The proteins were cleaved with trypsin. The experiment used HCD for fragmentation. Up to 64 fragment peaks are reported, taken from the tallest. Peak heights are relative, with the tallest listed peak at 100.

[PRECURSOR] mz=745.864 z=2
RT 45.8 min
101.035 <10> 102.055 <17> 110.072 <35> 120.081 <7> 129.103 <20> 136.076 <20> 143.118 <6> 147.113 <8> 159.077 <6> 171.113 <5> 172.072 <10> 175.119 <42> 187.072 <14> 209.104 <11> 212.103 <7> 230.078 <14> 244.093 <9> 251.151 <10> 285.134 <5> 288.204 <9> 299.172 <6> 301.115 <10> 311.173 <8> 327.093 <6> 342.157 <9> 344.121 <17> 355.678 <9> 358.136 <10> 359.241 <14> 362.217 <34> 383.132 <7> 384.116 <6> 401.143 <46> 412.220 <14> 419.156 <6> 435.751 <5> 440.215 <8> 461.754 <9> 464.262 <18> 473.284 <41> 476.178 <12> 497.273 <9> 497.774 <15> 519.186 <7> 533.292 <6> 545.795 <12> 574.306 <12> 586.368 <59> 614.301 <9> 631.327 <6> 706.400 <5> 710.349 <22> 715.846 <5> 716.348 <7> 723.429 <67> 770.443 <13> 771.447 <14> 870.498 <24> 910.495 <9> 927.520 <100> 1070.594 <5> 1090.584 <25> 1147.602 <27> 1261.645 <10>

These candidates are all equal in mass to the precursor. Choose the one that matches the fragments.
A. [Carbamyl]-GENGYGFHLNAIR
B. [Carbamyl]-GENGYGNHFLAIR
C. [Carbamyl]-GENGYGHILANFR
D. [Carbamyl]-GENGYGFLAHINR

[Carbamyl]-GENGYGFHLNAIR (A). Ion types: b and y; matched: 21 for A, 17 for B, 15 for C and 17 for D.

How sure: 99%
Annotation:
175.119 y(1)
288.204 y(2)
359.241 y(3)
473.284 y(4)
586.368 y(5)
723.429 y(6)
362.217 y(6)^2+
870.498 y(7)
435.751 y(7)^2+
927.520 y(8)
464.262 y(8)^2+
1090.584 y(9)
545.795 y(9)^2+
1147.602 y(10)
574.306 y(10)^2+
1261.645 y(11)
631.327 y(11)^2+
101.035 b(1)
230.078 b(2)
344.121 b(3)
401.143 b(4)
706.400 y(6)-17
910.495 y(8)-17
327.093 b(3)-17
383.132 b(4)-18
384.116 b(4)-17
172.072 internal NG
244.093 internal EN
251.151 internal HL
285.134 internal FH
299.172 internal LNA
301.115 internal ENG
342.157 internal GFH
102.055 imm E
110.072 imm H
120.081 imm F
136.076 imm Y